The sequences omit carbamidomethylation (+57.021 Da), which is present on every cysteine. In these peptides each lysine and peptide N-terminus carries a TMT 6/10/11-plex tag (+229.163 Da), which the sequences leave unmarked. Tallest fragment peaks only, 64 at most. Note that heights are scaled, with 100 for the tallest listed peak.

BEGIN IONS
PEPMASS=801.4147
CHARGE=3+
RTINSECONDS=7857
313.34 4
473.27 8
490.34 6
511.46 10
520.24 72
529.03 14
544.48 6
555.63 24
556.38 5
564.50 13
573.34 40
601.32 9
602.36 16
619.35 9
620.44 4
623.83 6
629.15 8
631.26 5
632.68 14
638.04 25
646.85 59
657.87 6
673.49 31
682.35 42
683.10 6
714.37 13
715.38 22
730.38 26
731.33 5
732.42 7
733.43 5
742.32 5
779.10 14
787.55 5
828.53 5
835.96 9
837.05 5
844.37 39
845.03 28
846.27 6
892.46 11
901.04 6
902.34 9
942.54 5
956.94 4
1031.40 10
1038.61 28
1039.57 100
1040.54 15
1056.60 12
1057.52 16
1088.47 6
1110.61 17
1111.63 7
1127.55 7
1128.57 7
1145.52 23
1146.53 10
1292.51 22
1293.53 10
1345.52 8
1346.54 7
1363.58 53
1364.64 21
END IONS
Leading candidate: DATNVGDEGGFAPN[Ammonia-loss]ILENK 70%; else something unlisted 30%
Precursor neutral mass: 2401.222 Da
Peak identities: [(473.27, "y2-NH3"), (490.34, "y2"), (520.24, "y7++"), (564.50, "b10-H2O++"), (573.34, "b10++"), (601.32, "y3-H2O"), (602.36, "y3-NH3"), (619.35, "y3"), (631.26, "b4"), (638.04, "b11-H2O++"), (646.85, "b11++"), (657.87, "y10++"), (673.49, "b12-H2O++"), (682.35, "b12++"), (714.37, "y4-H2O"), (715.38, "y4-NH3"), (730.38, "b5"), (731.33, "b5 iso1"), (732.42, "y4"), (835.96, "b15++"), (892.46, "b16++"), (902.34, "b7"), (942.54, "y6"), (956.94, "b17++"), (1031.40, "b8"), (1039.57, "y7"), (1040.54, "y7 iso1"), (1088.47, "b9"), (1110.61, "y8"), (1111.63, "y8 iso1"), (1127.55, "b10-H2O"), (1128.57, "b10-H2O iso1"), (1145.52, "b10"), (1146.53, "b10 iso1"), (1292.51, "b11"), (1293.53, "b11 iso1"), (1363.58, "b12"), (1364.64, "b12 iso1")]

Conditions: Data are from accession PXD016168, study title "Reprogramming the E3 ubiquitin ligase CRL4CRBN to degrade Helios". Sample source (organism): Homo sapiens. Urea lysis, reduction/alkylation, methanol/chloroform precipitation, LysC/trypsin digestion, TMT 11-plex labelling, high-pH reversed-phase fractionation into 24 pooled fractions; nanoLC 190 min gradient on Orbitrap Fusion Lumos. Proteins were cut into peptides with trypsin. The instrument was Orbitrap Fusion Lumos, and the fragmentation method was CID. Fragment tolerance: 0.5 m/z.